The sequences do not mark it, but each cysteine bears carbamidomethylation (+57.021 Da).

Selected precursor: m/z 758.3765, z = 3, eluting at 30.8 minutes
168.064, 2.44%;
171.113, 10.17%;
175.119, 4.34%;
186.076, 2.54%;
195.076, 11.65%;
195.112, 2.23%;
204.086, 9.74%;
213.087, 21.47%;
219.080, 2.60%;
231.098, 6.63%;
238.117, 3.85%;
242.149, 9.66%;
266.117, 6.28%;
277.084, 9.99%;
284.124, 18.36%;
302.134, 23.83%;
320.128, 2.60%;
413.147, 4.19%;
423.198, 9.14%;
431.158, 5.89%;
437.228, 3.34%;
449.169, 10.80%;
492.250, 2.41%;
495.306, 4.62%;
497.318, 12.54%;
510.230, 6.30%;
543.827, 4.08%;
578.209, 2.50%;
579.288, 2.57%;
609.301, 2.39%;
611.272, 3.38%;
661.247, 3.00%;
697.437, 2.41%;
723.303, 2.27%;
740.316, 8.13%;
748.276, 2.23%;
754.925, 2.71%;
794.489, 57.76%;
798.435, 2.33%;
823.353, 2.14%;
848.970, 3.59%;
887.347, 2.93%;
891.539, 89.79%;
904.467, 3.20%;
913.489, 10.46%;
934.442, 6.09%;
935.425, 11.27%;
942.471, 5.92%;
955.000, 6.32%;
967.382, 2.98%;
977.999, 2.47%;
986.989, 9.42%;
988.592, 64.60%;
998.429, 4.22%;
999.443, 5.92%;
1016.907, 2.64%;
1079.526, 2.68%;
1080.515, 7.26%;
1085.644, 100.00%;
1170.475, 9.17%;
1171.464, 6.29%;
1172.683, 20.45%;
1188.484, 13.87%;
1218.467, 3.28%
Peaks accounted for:
195.112: internal PP
213.087: b(2)-H2O
219.080: internal AM[Oxidation]
231.098: b(2)
277.084: internal M[Oxidation]E
284.124: b(3)-H2O
302.134: b(3)
320.128: internal TAM[Oxidation]
423.198: internal SPTH
431.158: b(4)-H2O
449.169: b(4)
497.318: y(4)
578.209: b(5)
661.247: b(6)-H2O
697.437: y(6)
740.316: b(14)(2+)
748.276: b(7)-H2O
794.489: y(7)
891.539: y(8)
904.467: y(17)-NH3(2+)
988.592: y(9)
1085.644: y(10)
1170.475: b(11)-H2O
1172.683: y(11)
1188.484: b(11)
Matches:
1. [Acetyl]-STAM[Oxidation]ETSPTHSPPPPTVPRPK - 99%
Formula: C98H157N27O33S | Monoisotopic mass: 2272.1158 Da | Mass error: -3.6 ppm | Intensity explained: 72% | Backbone bonds with an ion: 11 of 20 | Observed mass: 2272.108 Da | Order not shown by the fragments: S1-T2, T6-H10, T16-V17, P18-K21

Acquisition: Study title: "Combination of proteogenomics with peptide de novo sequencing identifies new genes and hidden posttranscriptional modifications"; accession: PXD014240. Sample organism: Sordaria macrospora. Sample conditions: strain: R19027 (wild type); genotype: wild type; genome: PRJNA391581; material: mycelium; time: 7 days; medium: BMM liquid medium; method: trypsin digestion, pH 8. Digestion of the proteins employed trypsin.